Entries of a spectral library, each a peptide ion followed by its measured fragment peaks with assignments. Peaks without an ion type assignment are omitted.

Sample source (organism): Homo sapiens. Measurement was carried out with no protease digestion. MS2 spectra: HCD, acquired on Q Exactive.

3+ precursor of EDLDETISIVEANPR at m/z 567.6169
  173.129 (28) [int(IS-CO)]
  175.119 (13) [y1]
  187.144 (8) [int(TI-CO)]
  201.124 (29) [int(IS)]
  215.139 (9) [int(TI)]
  229.118 (17) [int(DL)]
  231.097 (8) [int(ET)]
  245.077 (21) [b2]
  255.145 (23) [y2-NH3]
  272.172 (20) [y2]
  328.114 (11) [int(DET-H2O)]
  346.125 (10) [int(DET)]
  386.215 (12) [y3]
  455.180 (11) [b4-H2O]
  457.252 (61) [y4]
  586.294 (100) [y5]
  685.265 (13) [b6-H2O]
  685.364 (94) [y6]
  703.281 (9) [b6]
  798.450 (15) [y7]
Certainty: very strong

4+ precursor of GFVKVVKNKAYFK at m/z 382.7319
  120.081 (97) [imm(F)]
  129.102 (100) [y1-H2O]
  130.086 (9) [y1-NH3]
  136.076 (8) [imm(Y)]
  147.113 (12) [y1]
  177.102 (62) [a2]
  205.097 (8) [b2]
  228.170 (10) [int(VK)]
  294.181 (11) [y2]
  327.239 (6) [int(VKV)]
  368.476 (4) [y12^4]
  408.921 (6) [y10^3]
  441.946 (6) [y11^3]
  449.761 (10) [y7^2]
  457.243 (7) [y3]
  499.294 (11) [y8^2]
  528.284 (9) [y4]
  531.324 (5) [b5]
  540.320 (5) [y9-NH3^2]
  548.831 (15) [y9^2]
  612.877 (11) [y10^2]
  770.419 (11) [y6]
  898.513 (9) [y7]
Certainty: very strong

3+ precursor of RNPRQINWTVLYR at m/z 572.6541
  136.076 (52) [imm(Y)]
  157.108 (15) [y1-H2O]
  158.092 (15) [y1-NH3]
  159.091 (31) [imm(W)]
  175.119 (85) [y1]
  262.656 (20) [b4^2]
  318.172 (15) [b5-NH3^2]
  321.155 (26) [y2-NH3]
  451.269 (20) [y3]
  507.279 (14) [b4-NH3]
  550.336 (30) [y4]
  566.979 (100) [prec-NH3^3]
  583.813 (19) [b9^2]
  633.345 (42) [b10^2]
  635.338 (30) [b5-NH3]
  651.382 (44) [y5]
  689.889 (52) [b11^2]
  723.402 (36) [y11^2]
  771.418 (28) [b12^2]
  771.915 (39) [y12-NH3^2]
  780.424 (49) [y12^2]
  837.462 (26) [y6]
  862.468 (18) [b7-NH3]
  951.509 (22) [y7]
Certainty: very strong